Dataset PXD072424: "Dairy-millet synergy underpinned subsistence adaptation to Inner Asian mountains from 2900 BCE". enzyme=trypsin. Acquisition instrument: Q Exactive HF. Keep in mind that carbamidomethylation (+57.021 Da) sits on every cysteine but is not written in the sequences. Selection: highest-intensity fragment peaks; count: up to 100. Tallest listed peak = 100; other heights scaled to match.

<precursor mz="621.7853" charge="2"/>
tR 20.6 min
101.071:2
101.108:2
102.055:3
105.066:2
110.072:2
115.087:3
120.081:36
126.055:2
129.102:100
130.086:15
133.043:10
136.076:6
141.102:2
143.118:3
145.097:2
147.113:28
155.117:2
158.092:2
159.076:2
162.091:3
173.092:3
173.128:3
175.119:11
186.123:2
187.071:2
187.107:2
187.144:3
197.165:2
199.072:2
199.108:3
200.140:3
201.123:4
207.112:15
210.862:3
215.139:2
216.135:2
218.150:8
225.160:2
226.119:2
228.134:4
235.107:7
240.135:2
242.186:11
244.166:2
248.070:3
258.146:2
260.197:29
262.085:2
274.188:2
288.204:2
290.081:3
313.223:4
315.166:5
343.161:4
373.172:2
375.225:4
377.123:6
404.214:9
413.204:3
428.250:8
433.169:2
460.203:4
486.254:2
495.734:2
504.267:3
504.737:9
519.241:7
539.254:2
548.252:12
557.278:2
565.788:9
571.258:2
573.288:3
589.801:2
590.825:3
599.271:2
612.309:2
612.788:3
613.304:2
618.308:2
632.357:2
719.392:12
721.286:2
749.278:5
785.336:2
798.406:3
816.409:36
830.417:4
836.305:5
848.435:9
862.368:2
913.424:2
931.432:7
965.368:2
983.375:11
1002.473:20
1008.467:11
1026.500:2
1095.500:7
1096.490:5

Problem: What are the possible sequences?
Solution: FSCESKEDLK
Conf.: 0.99
Also possible: none found

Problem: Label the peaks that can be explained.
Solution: 101.108 is imm K, 102.055 is imm E, 120.081 is imm F, 129.102 is y1-H2O, 130.086 is y1-NH3, 133.043 is imm C(cam), 147.113 is y1, 207.112 is a2, 235.107 is b2, 242.186 is y2-H2O, 260.197 is y2, 373.172 is internal KED, 375.225 is y3, 377.123 is b3-H2O, 460.203 is internal SKED, 486.254 is y4-H2O, 495.734 is y8-H2O 2+, 504.267 is y4, 504.737 is y8 2+, 548.252 is y9 2+, 632.357 is y5, 719.392 is y6, 830.417 is y7-H2O, 848.435 is y7, 965.368 is b8-H2O, 983.375 is b8, 1008.467 is y8, 1095.500 is y9

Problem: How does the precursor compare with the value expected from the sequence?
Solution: The calculated value is m/z 621.7872, and the resulting error is -3.0 ppm.